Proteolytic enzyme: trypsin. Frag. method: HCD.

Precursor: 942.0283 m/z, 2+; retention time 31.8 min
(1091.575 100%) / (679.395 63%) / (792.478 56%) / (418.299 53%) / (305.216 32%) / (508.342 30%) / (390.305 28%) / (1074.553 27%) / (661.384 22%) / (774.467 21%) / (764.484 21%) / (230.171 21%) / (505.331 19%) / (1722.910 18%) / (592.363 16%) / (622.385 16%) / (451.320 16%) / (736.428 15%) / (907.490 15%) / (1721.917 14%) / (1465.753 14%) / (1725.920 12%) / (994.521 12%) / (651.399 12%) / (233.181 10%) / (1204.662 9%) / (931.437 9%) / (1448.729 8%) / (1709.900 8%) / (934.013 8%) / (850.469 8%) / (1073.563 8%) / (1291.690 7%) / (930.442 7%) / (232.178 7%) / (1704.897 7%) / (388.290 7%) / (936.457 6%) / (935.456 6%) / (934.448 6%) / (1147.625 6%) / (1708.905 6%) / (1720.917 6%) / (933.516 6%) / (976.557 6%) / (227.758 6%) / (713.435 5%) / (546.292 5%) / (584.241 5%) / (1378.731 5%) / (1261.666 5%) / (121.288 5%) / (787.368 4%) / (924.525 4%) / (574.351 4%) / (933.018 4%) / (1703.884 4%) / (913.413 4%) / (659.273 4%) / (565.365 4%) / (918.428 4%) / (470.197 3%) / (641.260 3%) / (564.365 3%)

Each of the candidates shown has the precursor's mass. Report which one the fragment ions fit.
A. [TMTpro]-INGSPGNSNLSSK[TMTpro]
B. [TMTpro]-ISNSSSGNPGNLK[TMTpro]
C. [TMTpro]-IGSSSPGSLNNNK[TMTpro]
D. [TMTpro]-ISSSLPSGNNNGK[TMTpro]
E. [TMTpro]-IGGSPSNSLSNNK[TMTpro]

D fits best. For the b and y ions, the match counts are 3 for A, 5 for B, 8 for C, 21 for D and 6 for E.

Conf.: very strong
Peaks accounted for: 305.216 tag ion; 390.305 a1; 418.299 b1; 451.320 y1; 470.197 int. PSGNN; 505.331 b2; 508.342 y2; 546.292 y8(2+); 564.365 a3; 574.351 b3-H2O; 584.241 int. PSGNNN; 592.363 b3; 622.385 y3; 651.399 a4; 661.384 b4-H2O; 679.395 b4; 736.428 y4; 764.484 a5; 774.467 b5-H2O; 792.478 b5; 850.469 y5; 907.490 y6; 933.018 prec-H2O(2+); 933.516 prec-NH3(2+); 934.013 prec-NH3(2+) 13C; 976.557 b7; 994.521 y7; 1073.563 y8-H2O; 1074.553 y8-NH3; 1091.575 y8; 1147.625 b9; 1204.662 y9; 1261.666 b10; 1291.690 y10; 1378.731 y11; 1448.729 y12-NH3; 1465.753 y12